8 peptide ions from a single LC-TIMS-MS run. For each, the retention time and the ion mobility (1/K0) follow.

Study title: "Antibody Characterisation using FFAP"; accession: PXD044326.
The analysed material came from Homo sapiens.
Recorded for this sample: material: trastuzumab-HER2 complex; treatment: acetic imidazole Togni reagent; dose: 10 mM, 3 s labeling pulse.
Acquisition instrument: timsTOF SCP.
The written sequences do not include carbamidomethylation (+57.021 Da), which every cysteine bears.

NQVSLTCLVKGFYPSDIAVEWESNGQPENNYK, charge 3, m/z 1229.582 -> 1/K0 1.136, RT 33.7 min
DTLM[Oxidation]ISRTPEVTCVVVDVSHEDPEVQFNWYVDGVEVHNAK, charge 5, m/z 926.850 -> 1/K0 1.093, RT 31.5 min
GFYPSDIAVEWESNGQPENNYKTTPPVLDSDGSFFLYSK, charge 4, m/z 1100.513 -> 1/K0 1.011, RT 34.3 min
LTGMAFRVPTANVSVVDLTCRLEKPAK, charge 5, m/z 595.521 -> 1/K0 0.880, RT 29.4 min
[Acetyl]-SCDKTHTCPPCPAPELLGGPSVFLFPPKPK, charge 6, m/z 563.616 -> 1/K0 0.848, RT 30.4 min
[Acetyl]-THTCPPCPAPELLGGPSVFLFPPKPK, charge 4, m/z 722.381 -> 1/K0 0.988, RT 32.6 min
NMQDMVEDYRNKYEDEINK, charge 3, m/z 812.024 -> 1/K0 0.975, RT 24.2 min
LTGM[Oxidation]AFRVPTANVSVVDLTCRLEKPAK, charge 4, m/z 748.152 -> 1/K0 0.954, RT 27.7 min